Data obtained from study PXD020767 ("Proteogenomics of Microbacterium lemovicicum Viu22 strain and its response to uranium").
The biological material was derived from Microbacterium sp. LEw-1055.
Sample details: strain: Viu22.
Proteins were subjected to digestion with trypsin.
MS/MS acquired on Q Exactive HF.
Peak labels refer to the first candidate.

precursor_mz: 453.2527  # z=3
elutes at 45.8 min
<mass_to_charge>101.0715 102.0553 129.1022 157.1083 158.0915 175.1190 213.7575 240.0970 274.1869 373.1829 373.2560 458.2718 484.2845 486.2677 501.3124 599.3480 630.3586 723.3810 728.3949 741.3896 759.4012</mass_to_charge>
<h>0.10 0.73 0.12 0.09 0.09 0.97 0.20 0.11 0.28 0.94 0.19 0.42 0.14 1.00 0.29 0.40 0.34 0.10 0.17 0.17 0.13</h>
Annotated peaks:
* 175.1190 = y1 +R
* 274.1869 = y2 +V
* 373.2560 = y3 +V
* 501.3124 = y4 +Q
* 630.3586 = y5 +E
* 759.4012 = y6 +E
* 373.1829 = b3 +RSE
* 486.2677 = b4 +L
* 599.3480 = b5 +L
* 728.3949 = b6 +E
* 157.1083 = y1-H2O
* 158.0915 = y1-NH3
* 484.2845 = y4-NH3
* 741.3896 = y6-H2O
* 458.2718 = a4
* 101.0715 = Imm-Q
* 102.0553 = Imm-E
Peptide matches: {"RSELLEEQVVR": "99%"}
Modifications: none
Precursor error: +0.1 ppm
Share of listed intensity explained: 93%
Bond coverage: 8 of 10
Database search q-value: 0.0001